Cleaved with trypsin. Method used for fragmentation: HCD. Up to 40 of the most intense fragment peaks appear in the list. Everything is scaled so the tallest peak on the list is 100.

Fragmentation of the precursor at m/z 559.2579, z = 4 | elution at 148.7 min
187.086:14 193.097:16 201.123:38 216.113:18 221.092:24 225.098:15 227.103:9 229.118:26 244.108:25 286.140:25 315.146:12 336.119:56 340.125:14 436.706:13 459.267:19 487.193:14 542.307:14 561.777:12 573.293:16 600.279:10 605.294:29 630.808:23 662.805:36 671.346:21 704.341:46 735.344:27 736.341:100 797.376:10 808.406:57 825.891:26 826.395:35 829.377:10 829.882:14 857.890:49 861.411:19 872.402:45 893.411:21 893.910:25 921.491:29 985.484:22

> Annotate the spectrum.
m/z 459.27: y4
m/z 735.34: y6
m/z 872.40: y7
m/z 436.71: y7++
m/z 985.48: y8
m/z 561.78: y9++
m/z 605.29: y10++
m/z 662.81: y11++
m/z 736.34: y12++
m/z 829.38: y13++
m/z 857.89: y14++
m/z 893.41: y15++
m/z 221.09: b2
m/z 336.12: b3
m/z 542.31: y5-CH4SO
m/z 671.35: y6-CH4SO
m/z 808.41: y7-CH4SO
m/z 921.49: y8-CH4SO
m/z 573.29: y10-CH4SO++
m/z 630.81: y11-CH4SO++
m/z 704.34: y12-CH4SO++
m/z 797.38: y13-CH4SO++
m/z 825.89: y14-CH4SO++
m/z 861.41: y15-CH4SO++
m/z 193.10: a2
m/z 201.12: int. DL-CO
m/z 216.11: int. GW-CO
m/z 225.10: int. SH
m/z 229.12: int. DL
m/z 244.11: int. GW
m/z 286.14: int. GDL
m/z 315.15: int. AGW
m/z 340.13: int. DSH
m/z 487.19: int. FDSH
m/z 826.40: y14-CH4SO++ 13C
m/z 829.88: y13++ 13C
m/z 893.91: y15++ 13C

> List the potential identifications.
1) YGDLAGWFDSHLHEM[Oxidation]GLNR: almost certain, 99%

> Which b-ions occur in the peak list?
b2 and b3.

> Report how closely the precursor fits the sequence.
Expected m/z 559.2575; deviation +0.6 ppm.

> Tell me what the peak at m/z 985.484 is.
Assignment for m/z 985.484: y8, i.e. the last 8 residues (LHEMGLNR), charge 1+.